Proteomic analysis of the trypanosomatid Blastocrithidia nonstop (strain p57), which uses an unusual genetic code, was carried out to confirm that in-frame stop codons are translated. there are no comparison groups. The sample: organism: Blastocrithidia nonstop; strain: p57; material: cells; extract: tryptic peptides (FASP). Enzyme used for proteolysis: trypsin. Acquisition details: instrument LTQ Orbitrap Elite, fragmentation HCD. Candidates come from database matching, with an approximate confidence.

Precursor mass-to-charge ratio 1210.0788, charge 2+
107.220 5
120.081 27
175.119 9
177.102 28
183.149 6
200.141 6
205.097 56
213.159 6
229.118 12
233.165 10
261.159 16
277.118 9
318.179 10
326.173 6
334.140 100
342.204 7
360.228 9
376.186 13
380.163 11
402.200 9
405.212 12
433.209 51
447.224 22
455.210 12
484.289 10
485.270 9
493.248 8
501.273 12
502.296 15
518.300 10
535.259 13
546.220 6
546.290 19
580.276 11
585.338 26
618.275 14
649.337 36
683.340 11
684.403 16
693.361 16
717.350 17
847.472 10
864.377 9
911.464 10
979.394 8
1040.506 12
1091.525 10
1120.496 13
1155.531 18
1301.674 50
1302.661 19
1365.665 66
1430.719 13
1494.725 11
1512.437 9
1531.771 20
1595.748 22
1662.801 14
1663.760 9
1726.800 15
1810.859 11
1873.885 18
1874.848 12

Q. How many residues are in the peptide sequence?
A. 20 amino acid residues.

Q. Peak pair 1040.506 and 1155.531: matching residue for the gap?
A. The residue matching the gap of 115.025 is aspartate (D), residue mass 115.027.

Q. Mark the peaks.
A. 502.296 y4 | 649.337 y5 +M(ox) | 911.464 y7 +YV | 1040.506 y8 +E | 1155.531 y9 +D | 1365.665 y11 +PI | 683.340 y11^2 | 1494.725 y12 +E | 1595.748 y13 +T | 1726.800 y14 +M | 1873.885 y15 +F | 205.097 b2 +GF | 334.140 b3 +E | 433.209 b4 +V | 546.290 b5 +L | 693.361 b6 +F | 484.289 y4-H2O | 485.270 y4-NH3 | 585.338 y5-CH4SO | 684.403 y6-CH4SO | 847.472 y7-CH4SO | 1301.674 y11-CH4SO | 1430.719 y12-CH4SO | 1531.771 y13-CH4SO | 1662.801 y14-CH4SO | 177.102 a2 | 405.212 a4 | 518.300 a5 | 213.159 int(VL) | 229.118 int(EV) | 233.165 int(LF-CO) | 261.159 int(LF) | 277.118 int(FE) | 326.173 int(PID) | 342.204 int(EVL) | 360.228 int(VLF) | 376.186 int(FEV) | 380.163 int(FMT) | 455.210 int(EPID) | 493.248 int(LFMT) | 618.275 int(PIDEY) | 717.350 int(PIDEYV) | 120.081 immonium F

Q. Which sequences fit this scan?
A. GFEVLFMTEPIDEYVM(ox)QQVK
Probability: 99%

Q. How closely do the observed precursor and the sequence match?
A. Referenced to the computed m/z of 1210.0816, the error is -2.3 ppm.

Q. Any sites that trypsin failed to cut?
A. No missed cleavages.

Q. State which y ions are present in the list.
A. y4, y5, y7, y8, y9, y11, y12, y13, y14 and y15.

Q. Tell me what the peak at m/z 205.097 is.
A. m/z 205.097 represents b2, namely the first 2 residues (GF), charge 1+.